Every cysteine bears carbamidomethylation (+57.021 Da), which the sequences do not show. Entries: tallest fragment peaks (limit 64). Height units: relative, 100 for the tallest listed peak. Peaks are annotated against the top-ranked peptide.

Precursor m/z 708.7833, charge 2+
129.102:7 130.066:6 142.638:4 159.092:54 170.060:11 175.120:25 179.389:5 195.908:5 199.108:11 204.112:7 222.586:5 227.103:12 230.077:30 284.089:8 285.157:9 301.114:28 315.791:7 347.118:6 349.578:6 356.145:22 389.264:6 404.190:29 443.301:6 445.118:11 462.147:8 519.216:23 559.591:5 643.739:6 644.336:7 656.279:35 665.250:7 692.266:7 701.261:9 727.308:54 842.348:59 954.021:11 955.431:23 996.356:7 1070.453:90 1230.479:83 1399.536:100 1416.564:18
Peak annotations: y1 +R = 175.120, y3 +ND = 404.190, y4 +D = 519.216, y5 +H = 656.279, y6 +A = 727.308, y7 +D = 842.348, y8 +L = 955.431, y9 +D = 1070.453, y10 +C = 1230.479, b2 +WC = 347.118, b3 +D = 462.147, precursor = 1416.564, internal DN = 230.077, imm. W = 159.092
Candidate: WCDLDAHDNDR, near certain
PTMs: only the fixed ones
Elemental formula: C57H81N19O22S
Monoisotopic mass: 1415.5524 Da
Measured neutral mass: 1415.552 Da

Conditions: The study's record names Spodoptera frugiperda and Trichoplusia ni. Experimental condition: strain: High Five; material: cells; extract: tryptic peptides, high pH reversed-phase prefractionated; method: MaxQuant Andromeda peak list, HCD FTMS. Protease for the digest: trypsin. Charge deconvolution was applied to those fragments whose charge was readable.